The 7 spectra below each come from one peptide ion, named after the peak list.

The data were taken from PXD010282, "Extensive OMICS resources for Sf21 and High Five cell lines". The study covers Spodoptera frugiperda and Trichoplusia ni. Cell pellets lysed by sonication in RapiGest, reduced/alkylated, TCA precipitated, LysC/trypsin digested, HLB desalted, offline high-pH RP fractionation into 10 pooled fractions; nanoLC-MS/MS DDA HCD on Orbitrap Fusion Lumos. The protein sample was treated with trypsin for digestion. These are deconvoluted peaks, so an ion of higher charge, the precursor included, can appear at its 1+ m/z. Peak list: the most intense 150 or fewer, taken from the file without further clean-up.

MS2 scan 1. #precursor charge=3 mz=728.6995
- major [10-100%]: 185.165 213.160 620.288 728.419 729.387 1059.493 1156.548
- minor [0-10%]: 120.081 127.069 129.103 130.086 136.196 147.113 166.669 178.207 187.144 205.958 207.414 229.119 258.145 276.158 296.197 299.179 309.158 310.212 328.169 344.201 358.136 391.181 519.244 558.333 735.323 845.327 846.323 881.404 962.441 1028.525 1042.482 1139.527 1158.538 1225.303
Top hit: VLMLTLQNDPPNLDTGADEK
Confidence in the match: 99%
Order not shown by the fragments: V1-L2, L4-T5, L6-D9, N12-L13, G16-A17
Annotated peaks:
147.113: y1 +K
276.158: y2 +E
391.181: y3 +D
519.244: y5 +GA
620.288: y6 +T
735.323: y7 +D
962.441: y9 +NL
1059.493: y10 +P
1156.548: y11 +P
213.160: b2 +VL
344.201: b3 +M
558.333: b5 +LT
129.103: y1-H2O
130.086: y1-NH3
258.145: y2-H2O
1042.482: y10-NH3
1139.527: y11-NH3
185.165: a2
229.119: int. LD
309.158: int. PPN
358.136: int. QND

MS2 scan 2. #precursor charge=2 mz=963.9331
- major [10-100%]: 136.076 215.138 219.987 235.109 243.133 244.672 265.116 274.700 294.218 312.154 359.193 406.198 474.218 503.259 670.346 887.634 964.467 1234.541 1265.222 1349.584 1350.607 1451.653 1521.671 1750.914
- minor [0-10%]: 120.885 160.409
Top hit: IEYATDTSNFDPVDPDK
Confidence in the match: 90%
From protein: non-specific serine/threonine protein kinase (LOC113496857, A0A7E5VUK2); Order not shown by the fragments: I1-E2, A4-T5, T7-D11, P12-V13, P15-K17
Annotated peaks:
359.193: y3 +PDK
474.218: y4 +D
670.346: y6 +PV
1234.541: y11
1349.584: y12 +D
1521.671: y14 +AT
243.133: b2 +IE
406.198: b3 +Y
215.138: a2
235.109: int. YA
312.154: int. DPV
136.076: Y immonium

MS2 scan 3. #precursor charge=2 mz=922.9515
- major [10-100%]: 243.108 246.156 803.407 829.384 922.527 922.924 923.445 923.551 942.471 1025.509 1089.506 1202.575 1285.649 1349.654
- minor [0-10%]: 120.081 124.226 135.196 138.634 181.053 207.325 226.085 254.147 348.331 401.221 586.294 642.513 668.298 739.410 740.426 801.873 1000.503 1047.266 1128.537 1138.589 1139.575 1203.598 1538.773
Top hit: NQGPVFLM(+15.99)IGGEGPADAR
Confidence in the match: 90%
Order not shown by the fragments: N1-Q2, G3-V5, G10-E12, G13-D16, A17-R18
Annotated peaks:
246.156: y2 +AR
586.294: y6
829.384: y9 +GGE
942.471: y10 +I
1089.506: y11 +M(+15.99)
1202.575: y12 +L
1349.654: y13 +F
243.108: b2 +NQ
1138.589: y12-CH4SO
1285.649: y13-CH4SO
226.085: b2-NH3
401.221: int. GPVF
120.081: F immonium

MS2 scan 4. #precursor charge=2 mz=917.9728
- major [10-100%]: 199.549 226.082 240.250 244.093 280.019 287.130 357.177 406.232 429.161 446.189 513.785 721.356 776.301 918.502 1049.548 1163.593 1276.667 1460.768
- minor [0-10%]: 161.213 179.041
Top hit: TTNEIINSADSVLATSAK
Confidence in the match: 90%
From protein: Uncharacterized protein LOC113505126 isoform X1 (LOC113505126, A0A7E5WRP5); Order not shown by the fragments: T1-E4, S8-A14, T15-K18
Annotated peaks:
406.232: y4
1049.548: y11
1163.593: y12 +N
1276.667: y13 +I
446.189: b4
429.161: b4-NH3
226.082: int. NE-H2O
244.093: int. NE
357.177: int. NEI

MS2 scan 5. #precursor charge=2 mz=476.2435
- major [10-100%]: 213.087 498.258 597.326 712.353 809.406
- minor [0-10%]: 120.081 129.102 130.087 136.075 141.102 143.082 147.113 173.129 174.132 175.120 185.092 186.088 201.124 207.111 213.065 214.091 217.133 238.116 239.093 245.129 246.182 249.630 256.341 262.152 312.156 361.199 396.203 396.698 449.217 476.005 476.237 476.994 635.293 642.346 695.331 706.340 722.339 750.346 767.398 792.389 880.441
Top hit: AAPDVHWR
Confidence in the match: 99%
From protein: Spectrin beta chain (LOC113495669, A0A7E5VQ84); Order not shown by the fragments: none
Annotated peaks:
175.120: y1 +R
361.199: y2 +W
498.258: y3 +H
597.326: y4 +V
712.353: y5 +D
809.406: y6 +P
880.441: y7 +A
143.082: b2 +AA
695.331: y5-NH3
396.203: y6-H2O++
185.092: int. PD-CO
213.087: int. PD
312.156: int. PDV
449.217: int. PDVH
635.293: int. PDVHW
214.091: int. PD isotope

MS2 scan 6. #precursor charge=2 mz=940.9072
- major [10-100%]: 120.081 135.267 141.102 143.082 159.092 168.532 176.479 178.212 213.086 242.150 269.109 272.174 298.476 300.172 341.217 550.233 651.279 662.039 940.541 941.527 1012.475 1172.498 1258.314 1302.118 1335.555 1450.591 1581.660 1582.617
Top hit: IWMDYC(+57.02)TFLTDQC(+57.02)K
Confidence in the match: 99%
Order not shown by the fragments: I1-W2, T7-L9, D11-K14
Annotated peaks:
550.233: y4
651.279: y5 +T
1012.475: y8 +TFL
1172.498: y9 +C(+57.02)
1335.555: y10 +Y
1450.591: y11 +D
1581.660: y12 +M
300.172: b2 +IW
272.174: a2
120.081: F immonium
159.092: W immonium

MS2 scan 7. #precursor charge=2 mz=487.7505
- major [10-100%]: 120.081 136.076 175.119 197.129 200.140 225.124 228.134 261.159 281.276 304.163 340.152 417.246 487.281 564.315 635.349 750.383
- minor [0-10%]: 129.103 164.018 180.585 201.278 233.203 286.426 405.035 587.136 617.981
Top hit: (-17.03)-QLDAFLER
Confidence in the match: 99%
Order not shown by the fragments: Q1-L2
Annotated peaks:
175.119: y1 +R
304.163: y2 +E
417.246: y3 +L
564.315: y4 +F
635.349: y5 +A
750.383: y6 +D
225.124: b2 +(-17.03)-QL
340.152: b3 +D
197.129: a2
261.159: int. FL
120.081: F immonium